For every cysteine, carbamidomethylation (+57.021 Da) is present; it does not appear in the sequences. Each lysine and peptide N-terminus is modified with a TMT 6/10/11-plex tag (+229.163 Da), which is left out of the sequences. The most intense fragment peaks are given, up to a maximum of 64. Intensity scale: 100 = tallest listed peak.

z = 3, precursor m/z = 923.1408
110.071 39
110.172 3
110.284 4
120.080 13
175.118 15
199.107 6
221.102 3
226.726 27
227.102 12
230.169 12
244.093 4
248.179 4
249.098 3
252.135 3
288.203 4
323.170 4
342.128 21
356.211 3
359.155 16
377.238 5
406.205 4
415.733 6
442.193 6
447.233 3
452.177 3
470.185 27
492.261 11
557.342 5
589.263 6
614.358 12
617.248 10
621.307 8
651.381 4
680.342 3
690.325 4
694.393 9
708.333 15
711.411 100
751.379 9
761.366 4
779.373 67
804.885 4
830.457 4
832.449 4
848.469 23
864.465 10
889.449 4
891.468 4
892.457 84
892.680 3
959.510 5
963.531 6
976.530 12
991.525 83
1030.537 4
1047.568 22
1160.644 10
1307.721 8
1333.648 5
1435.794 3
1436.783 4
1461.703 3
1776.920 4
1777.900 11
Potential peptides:
- FDESALVPEDQFLAQHPGPATIR: 99%
Modifications: only the fixed ones | Mass error: -6.3 ppm | Backbone bonds with an ion: 18 of 22 | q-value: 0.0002 | Precursor neutral mass: 2766.401 Da | Order taken from the database: P8-D10, P19-T21
Matched peaks: imm(H) at 110.071, imm(F) at 120.080, y1 at 175.118, int. PE-28 at 199.107, int. PE at 227.102, intact tag at 230.169, int. DQ at 244.093, int. PGP at 252.135, y2 at 288.203, int. PGPA at 323.170, int. PED at 342.128, y7^2 at 356.211, b1 at 377.238, y8-18^2 at 415.733, int. PEDQ at 470.185, b2 at 492.261, y5 at 557.342, y6 at 614.358, int. PEDQF at 617.248, b3 at 621.307, a4 at 680.342, b4-18 at 690.325, y7-17 at 694.393, b4 at 708.333, y7 at 711.411, a5 at 751.379, b5-18 at 761.366, b5 at 779.373, y8-18 at 830.457, y8 at 848.469, a6 at 864.465, b6 at 892.457, y9-17 at 959.510, a7 at 963.531, y9 at 976.530, b7 at 991.525, y19^2 at 1030.537, y10 at 1047.568, y11 at 1160.644, y12 at 1307.721, y13 at 1435.794, y13 13C at 1436.783, y16 at 1776.920

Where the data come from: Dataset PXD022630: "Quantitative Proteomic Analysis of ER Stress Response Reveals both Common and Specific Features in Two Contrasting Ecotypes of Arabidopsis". Species sampled: Arabidopsis thaliana. Sample conditions: material: whole seedlings. The digesting enzyme was trypsin. Spectra from Q Exactive, fragmentation method HCD.